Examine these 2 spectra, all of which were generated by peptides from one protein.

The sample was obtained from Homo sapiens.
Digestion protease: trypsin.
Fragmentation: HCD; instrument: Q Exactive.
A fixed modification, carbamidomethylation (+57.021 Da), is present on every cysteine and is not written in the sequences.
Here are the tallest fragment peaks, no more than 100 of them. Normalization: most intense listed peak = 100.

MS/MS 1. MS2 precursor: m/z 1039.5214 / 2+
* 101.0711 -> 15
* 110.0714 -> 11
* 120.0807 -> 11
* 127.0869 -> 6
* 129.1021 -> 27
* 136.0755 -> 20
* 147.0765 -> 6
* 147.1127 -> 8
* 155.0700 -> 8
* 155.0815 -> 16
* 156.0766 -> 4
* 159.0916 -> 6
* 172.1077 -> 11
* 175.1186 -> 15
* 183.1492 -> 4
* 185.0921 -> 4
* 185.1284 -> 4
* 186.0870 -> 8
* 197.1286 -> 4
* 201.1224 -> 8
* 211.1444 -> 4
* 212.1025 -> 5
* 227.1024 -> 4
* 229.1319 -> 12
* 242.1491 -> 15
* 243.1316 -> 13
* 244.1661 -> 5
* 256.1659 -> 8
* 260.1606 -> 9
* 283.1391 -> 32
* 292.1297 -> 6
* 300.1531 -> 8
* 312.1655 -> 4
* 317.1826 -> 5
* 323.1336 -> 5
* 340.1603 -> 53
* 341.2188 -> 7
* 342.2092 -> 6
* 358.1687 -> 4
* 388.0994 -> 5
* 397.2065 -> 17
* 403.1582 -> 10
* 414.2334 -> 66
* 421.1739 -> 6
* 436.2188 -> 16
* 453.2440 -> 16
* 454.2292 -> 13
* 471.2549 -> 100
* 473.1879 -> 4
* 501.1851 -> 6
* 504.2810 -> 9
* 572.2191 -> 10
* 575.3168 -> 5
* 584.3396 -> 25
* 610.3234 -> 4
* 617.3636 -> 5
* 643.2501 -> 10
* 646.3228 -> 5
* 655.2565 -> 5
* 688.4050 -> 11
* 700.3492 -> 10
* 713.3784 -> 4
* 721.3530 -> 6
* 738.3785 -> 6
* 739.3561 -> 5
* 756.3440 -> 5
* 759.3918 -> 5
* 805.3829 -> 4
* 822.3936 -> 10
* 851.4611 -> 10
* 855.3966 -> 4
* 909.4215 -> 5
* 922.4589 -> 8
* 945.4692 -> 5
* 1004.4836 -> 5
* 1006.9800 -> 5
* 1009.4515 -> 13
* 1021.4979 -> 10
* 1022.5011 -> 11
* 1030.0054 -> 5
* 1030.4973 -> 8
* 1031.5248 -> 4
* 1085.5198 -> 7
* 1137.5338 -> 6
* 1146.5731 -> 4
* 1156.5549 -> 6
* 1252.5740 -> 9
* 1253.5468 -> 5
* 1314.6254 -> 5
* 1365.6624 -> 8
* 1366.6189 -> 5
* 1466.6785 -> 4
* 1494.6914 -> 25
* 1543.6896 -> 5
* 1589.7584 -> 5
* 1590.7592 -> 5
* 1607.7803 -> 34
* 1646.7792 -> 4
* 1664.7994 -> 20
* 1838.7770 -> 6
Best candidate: KISENSYSLDDLEIGPGQL, 0.99
Peak annotations:
| m/z | ion |
|---|---|
| 471.25 | y5 |
| 414.23 | y4 |
| 340.16 | internal-GPGQ |
| 1607.78 | b14 |
| 283.14 | internal-PGQ |
| 1494.69 | b13 |
| 584.34 | y6 |
| 136.08 | immonium Y |
| 1664.80 | b15 |
| 397.21 | y4-NH3 |
| 155.08 | internal-GP |
| 101.07 | immonium Q |
| 242.15 | y2-H2O |
| 243.13 | y2-NH3 |
| 454.23 | y5-NH3 |
| 1022.50 | b9 |
| 822.39 | b7 |
| 1252.57 | b11 |
| 260.16 | y2 |
| 300.15 | y3-NH3 |
| 186.09 | internal-GQ |
| 1365.66 | b12 |
| 1030.50 | parent-H2O²⁺ |
| 201.12 | internal-IS |
| 1137.53 | b10 |
| 127.09 | internal-GP-CO |
| 317.18 | y3 |
| 1590.76 | b14-NH3 |
| 212.10 | internal-GPG |
| 1589.76 | b14-H2O |
| 909.42 | b8 |
| 473.19 | internal-DDLE |
| 1646.78 | b15-H2O |
| 713.38 | y7 |
| 805.38 | b7-NH3 |

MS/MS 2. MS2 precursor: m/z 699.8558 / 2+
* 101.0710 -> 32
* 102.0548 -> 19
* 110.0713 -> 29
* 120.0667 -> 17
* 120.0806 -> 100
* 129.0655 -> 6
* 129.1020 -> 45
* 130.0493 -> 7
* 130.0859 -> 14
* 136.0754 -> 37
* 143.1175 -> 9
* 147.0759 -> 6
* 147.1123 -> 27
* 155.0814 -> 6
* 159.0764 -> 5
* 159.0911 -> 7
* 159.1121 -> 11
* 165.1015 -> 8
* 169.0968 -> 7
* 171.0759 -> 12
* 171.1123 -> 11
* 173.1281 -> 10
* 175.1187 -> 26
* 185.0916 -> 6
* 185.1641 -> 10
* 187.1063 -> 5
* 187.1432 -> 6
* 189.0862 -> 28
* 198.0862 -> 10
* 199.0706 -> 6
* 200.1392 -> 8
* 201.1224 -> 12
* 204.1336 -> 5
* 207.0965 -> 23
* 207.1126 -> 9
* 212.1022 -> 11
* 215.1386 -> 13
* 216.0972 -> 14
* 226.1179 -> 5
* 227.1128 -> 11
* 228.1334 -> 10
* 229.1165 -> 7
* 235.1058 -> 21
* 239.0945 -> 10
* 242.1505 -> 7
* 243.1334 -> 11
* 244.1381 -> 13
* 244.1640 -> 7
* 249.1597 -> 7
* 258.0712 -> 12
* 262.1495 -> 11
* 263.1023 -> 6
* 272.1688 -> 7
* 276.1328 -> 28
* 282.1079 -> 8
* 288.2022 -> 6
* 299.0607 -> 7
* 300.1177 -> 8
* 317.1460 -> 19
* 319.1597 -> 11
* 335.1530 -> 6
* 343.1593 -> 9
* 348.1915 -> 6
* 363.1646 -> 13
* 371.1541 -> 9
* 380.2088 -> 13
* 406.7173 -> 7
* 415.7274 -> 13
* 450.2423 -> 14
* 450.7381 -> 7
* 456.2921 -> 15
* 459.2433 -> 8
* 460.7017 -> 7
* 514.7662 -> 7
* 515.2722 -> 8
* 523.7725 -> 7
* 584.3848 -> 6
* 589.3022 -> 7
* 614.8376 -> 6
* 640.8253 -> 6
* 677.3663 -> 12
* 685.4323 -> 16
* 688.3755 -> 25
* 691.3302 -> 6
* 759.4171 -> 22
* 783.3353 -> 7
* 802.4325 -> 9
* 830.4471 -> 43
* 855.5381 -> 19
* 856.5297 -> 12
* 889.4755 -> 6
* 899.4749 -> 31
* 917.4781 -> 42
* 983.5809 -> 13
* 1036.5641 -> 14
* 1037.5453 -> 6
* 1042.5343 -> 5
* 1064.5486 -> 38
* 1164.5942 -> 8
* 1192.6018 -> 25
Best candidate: SRPFTVAASFQST, 0.99
Peak annotations:
| m/z | ion |
|---|---|
| 120.08 | immonium F |
| 830.45 | b8 |
| 917.48 | b9 |
| 1064.55 | b10 |
| 101.07 | immonium Q |
| 899.47 | b9-H2O |
| 189.09 | y2-H2O |
| 688.38 | b6 |
| 1192.60 | b11 |
| 207.10 | y2 |
| 759.42 | b7 |
| 102.05 | y1-H2O |
| 317.15 | y3-H2O |
| 120.07 | y1 |
| 450.24 | b9-H2O²⁺ |
| 244.14 | b2 |
| 380.21 | b7²⁺ |
| 363.16 | internal-SFQ |
| 415.73 | b8²⁺ |
| 227.11 | b2-NH3 |
| 459.24 | b9²⁺ |
| 242.15 | internal-VAA |
| 523.77 | b10-H2O²⁺ |
| 406.72 | b8-H2O²⁺ |
| 589.30 | b5 |
| 335.15 | y3 |
| 691.33 | parent-NH3²⁺ |
| 348.19 | internal-FTV |

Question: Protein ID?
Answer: LIM domain and actin-binding protein 1 (LIMA1, Q9UHB6).

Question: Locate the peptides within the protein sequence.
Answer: KISENSYSLDDLEIGPGQL (223-241), SRPFTVAASFQST (588-600).

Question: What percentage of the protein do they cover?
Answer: That is 32 of 759 residues, so 4%.